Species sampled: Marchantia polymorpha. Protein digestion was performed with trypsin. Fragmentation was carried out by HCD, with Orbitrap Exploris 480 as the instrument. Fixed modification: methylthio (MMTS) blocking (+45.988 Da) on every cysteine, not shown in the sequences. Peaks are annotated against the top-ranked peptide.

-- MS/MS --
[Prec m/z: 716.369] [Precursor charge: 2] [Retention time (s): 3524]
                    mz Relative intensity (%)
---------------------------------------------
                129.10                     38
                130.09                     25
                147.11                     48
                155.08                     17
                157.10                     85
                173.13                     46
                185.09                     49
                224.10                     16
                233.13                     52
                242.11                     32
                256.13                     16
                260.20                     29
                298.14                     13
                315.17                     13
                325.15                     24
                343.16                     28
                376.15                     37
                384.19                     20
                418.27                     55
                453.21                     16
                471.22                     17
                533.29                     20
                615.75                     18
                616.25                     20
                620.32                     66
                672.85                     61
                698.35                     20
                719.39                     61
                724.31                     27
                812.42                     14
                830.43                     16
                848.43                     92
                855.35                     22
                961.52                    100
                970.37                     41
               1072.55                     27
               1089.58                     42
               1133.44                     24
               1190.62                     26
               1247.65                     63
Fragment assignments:
961.52  y9
848.43  y8
157.10  a2
620.32  y6
1247.65  y12
672.85  y13++
719.39  y7
418.27  y4
185.09  b2
147.11  y1
1089.58  y10
129.10  y1-H2O
242.11  b3
260.20  y2
343.16  b4
1072.55  y10-NH3
1190.62  y11
130.09  y1-NH3
325.15  b4-H2O
533.29  y5
384.19  internal PGTQ
155.08  internal PG
471.22  b5
256.13  internal PGT
830.43  y8-H2O
453.21  b5-H2O
224.10  b3-H2O
812.42  b8
315.17  a4
ID: SPGTQLEVSDGTLK 0.99
PTMs: none
Formula: C60H102N16O24
Calculated monoisotopic mass: 1430.7253 Da
Intensity explained: 78%
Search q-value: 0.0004
Observed mass: 1430.723 Da
Cleavage: one end was not made by the enzyme